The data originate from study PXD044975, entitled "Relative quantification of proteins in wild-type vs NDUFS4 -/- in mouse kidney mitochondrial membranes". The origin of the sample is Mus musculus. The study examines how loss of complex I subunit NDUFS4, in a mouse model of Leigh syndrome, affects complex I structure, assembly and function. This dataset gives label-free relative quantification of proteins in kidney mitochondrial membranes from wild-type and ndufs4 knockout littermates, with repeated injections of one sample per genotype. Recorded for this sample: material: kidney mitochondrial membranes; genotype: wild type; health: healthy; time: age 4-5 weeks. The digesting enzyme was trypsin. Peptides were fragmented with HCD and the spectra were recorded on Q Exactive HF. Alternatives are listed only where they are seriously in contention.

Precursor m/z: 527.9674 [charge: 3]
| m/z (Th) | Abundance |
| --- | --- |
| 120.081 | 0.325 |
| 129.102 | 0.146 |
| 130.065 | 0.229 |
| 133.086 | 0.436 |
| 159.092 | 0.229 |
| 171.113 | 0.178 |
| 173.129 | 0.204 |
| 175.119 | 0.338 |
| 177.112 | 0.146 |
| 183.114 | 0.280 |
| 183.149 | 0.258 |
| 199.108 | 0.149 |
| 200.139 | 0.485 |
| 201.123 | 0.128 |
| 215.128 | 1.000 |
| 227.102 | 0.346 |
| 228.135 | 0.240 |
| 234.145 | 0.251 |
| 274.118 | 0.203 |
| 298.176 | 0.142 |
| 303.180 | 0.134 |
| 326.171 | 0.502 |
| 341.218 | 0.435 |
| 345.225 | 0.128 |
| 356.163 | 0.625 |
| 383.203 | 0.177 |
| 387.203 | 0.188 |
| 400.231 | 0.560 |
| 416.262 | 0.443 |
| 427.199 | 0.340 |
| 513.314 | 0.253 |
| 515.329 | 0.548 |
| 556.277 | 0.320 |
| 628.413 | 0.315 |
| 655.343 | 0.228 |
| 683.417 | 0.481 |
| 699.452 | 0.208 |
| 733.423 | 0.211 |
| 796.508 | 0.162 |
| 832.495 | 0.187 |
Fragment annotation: 175.119 = y1 +R | 303.180 = y3 +GA | 400.231 = y4 +P | 513.314 = y5 +L | 683.417 = y7 +GI | 796.508 = y8 +L | 183.114 = b2 +[Delta:H(2)C(2)]-VG | 556.277 = b5 +FPE | 655.343 = b6 +V | 383.203 = y4-NH3 | 326.171 = internal PEV | 120.081 = imm. F
Candidate sequences: {"[Delta:H(2)C(2)]-VGFPEVMLGILPGAR": "85%"}
Error: +3.5 ppm; Backbone bonds with an ion: 9 of 14; Protein: Peroxisomal bifunctional enzyme (Ehhadh, Q9DBM2); Location: 118-132; Precursor neutral mass: 1580.880 Da